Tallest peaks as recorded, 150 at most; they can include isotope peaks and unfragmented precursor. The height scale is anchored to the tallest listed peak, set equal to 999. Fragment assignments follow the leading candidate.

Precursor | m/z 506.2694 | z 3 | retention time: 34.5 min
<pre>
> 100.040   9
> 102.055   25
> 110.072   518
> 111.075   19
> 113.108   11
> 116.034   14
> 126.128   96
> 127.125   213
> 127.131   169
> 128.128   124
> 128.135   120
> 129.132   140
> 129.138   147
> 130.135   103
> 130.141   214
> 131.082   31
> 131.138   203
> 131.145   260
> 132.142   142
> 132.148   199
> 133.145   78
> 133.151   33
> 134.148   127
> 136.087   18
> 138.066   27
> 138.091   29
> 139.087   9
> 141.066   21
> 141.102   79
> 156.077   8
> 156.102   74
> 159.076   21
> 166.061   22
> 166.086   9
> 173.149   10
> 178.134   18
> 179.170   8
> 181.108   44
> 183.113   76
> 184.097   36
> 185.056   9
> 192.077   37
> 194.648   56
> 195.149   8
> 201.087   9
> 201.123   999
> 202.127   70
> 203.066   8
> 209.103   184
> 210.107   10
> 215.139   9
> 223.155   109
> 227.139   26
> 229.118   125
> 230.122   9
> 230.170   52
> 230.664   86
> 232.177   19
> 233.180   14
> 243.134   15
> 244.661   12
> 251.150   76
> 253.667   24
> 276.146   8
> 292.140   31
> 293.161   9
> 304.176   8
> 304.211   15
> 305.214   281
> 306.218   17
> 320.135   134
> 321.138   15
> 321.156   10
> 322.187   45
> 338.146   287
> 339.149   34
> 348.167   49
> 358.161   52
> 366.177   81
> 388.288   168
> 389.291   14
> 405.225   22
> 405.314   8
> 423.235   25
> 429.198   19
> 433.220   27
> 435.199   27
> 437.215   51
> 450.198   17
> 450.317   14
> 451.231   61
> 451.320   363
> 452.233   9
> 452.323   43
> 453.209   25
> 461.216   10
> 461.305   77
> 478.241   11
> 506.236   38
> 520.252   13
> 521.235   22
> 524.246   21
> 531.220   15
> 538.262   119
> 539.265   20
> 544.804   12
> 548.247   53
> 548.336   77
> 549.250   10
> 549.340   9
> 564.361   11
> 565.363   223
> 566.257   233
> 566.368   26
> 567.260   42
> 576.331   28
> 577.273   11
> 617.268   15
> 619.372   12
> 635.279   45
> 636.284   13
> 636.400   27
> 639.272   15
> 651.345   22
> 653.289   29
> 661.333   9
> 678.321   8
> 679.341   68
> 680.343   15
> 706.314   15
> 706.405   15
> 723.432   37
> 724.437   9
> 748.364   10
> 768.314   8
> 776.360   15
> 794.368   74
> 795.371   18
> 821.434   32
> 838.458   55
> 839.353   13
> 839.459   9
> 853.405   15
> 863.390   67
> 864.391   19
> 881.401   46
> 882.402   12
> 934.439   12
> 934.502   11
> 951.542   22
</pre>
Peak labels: y1 = 451.320, y2 = 565.363, y3 = 636.400, y4 = 723.432, y5 = 838.458, y6 = 951.542, y7^2 = 544.804, b2 = 229.118, b3 = 358.161, b4 = 429.198, b5 = 566.257, b6 = 679.341, b7 = 794.368, b8 = 881.401, y2-17 = 548.336, y3-17 = 619.372, y4-17 = 706.405, y5-17 = 821.434, b5-18 = 548.247, b6-18 = 661.333, b7-18 = 776.360, b8-18 = 863.390, a2 = 201.123, a5 = 538.262, a6 = 651.345, a8 = 853.405, int. SA-28 = 131.082, int. SA-18 = 141.066, int. SA = 159.076, int. AH-28 = 181.108, int. DS-18 = 185.056, int. EA = 201.087, int. DS = 203.066, int. AH = 209.103, int. LE-28 = 215.139, int. HI-28 = 223.155, int. LE = 243.134, int. HI = 251.150, int. EAH-18 = 320.135, int. AHI = 322.187, int. EAH = 338.146, int. HID = 366.177, int. AHID = 437.215, int. LEAH = 451.231, int. HIDS = 453.209, imm E = 102.055, imm H = 110.072, cleaved tag = 305.214, reporter ion = 126.128, reporter ion = 127.125, reporter ion = 127.131, reporter ion = 128.128, reporter ion = 128.135, reporter ion = 129.132, reporter ion = 129.138, reporter ion = 130.135, reporter ion = 130.141, reporter ion = 131.138, reporter ion = 131.145, reporter ion = 132.142, reporter ion = 132.148, reporter ion = 133.145, reporter ion = 133.151, reporter ion = 134.148, imm H isotope = 111.075, a2 isotope = 202.127, int. AH isotope = 210.107, b2 isotope = 230.122, cleaved tag isotope = 306.218, int. EAH-18 isotope = 321.138, int. EAH isotope = 339.149, int. LEAH isotope = 452.233, y1 isotope = 452.323, a5 isotope = 539.265, b5-18 isotope = 549.250, y2-17 isotope = 549.340, y2 isotope = 566.368, b5 isotope = 567.260, b6 isotope = 680.343, y4 isotope = 724.437, b7 isotope = 795.371, y5 isotope = 839.459, b8-18 isotope = 864.391, b8 isotope = 882.402
Ranked matches:
  DLEAHIDSANK(+304.21): 0.99
Modifications: a TMTpro tag on K11 | Calculated monoisotopic mass: 1515.7854 Da | Error: +0.7 ppm | Matched intensity: 82% | Backbone bonds with an ion: 9 of 10 | From protein: Myosin-9 (MYH9, P35579) | Location: 1621-1631 | Protein's organism: Homo sapiens

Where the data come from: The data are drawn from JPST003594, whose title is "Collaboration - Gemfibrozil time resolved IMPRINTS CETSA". Material from Homo sapiens was analysed. Sample conditions: strain: PC3; fraction: 18. The digestion used trypsin. Tandem mass spectra were obtained on Q Exactive by means of HCD fragmentation.